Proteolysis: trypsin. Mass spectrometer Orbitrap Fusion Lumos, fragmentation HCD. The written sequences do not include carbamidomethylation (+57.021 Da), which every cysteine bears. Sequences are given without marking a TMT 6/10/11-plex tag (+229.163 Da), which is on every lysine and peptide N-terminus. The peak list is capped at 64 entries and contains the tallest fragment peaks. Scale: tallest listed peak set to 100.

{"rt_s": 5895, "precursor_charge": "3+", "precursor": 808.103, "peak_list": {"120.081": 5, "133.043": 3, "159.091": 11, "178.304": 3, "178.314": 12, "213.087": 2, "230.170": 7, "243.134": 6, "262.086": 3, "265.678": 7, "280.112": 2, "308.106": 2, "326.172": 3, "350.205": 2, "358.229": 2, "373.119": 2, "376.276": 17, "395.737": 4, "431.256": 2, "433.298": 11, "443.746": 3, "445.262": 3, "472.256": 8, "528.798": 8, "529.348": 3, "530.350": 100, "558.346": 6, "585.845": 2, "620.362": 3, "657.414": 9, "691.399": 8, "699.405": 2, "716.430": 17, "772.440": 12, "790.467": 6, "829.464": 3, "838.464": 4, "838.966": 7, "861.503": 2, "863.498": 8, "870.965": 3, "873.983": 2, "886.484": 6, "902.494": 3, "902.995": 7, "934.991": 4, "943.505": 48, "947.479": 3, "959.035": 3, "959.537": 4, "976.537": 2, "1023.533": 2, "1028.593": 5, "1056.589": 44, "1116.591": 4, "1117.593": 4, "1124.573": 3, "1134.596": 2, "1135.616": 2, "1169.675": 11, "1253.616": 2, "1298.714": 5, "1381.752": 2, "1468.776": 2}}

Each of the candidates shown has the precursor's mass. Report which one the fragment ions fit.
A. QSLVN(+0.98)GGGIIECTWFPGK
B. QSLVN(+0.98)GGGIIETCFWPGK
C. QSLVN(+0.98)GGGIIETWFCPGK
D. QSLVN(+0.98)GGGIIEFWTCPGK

B, QSLVN(+0.98)GGGIIETCFWPGK.

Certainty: very high, 99%
Matched peaks: 376.28 y1, 433.30 y2, 530.35 y3, 265.68 y3++, 716.43 y4, 863.50 y5, 1023.53 y6, 1124.57 y7, 1253.62 y8, 358.23 b1, 445.26 b2, 558.35 b3, 657.41 b4, 772.44 b5, 829.46 b6, 886.48 b7, 943.51 b8, 1056.59 b9, 1169.68 b10, 1298.71 b11, 699.41 y4-NH3, 350.21 y4-NH3++, 1381.75 b12-H2O, 1028.59 a9, 243.13 internal IE, 262.09 internal TC, 280.11 internal CF-CO, 308.11 internal CF, 120.08 F immonium, 133.04 C(cam) immonium, 159.09 W immonium, 230.17 intact tag